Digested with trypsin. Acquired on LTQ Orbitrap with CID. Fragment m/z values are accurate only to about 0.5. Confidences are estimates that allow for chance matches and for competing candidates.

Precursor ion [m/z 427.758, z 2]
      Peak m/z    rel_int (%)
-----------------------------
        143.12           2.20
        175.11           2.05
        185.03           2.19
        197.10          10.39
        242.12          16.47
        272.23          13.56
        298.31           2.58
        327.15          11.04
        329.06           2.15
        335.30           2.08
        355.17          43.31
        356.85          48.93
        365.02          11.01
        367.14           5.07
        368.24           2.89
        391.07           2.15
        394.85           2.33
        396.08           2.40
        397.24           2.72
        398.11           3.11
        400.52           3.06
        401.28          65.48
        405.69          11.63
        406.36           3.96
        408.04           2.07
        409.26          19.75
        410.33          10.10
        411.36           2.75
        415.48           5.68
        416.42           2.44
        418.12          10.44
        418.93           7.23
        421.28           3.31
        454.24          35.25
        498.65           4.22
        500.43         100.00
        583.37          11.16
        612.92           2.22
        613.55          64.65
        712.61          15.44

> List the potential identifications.
AAVLVEPR
Reliability: very strong

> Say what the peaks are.
175.11 → y1 +R
272.23 → y2 +P
401.28 → y3 +E
500.43 → y4 +V
613.55 → y5 +L
712.61 → y6 +V
356.85 → y6^2
143.12 → b2 +AA
242.12 → b3 +V
355.17 → b4 +L
454.24 → b5 +V
583.37 → b6 +E

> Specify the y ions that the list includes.
y1, y2, y3, y4, y5 and y6.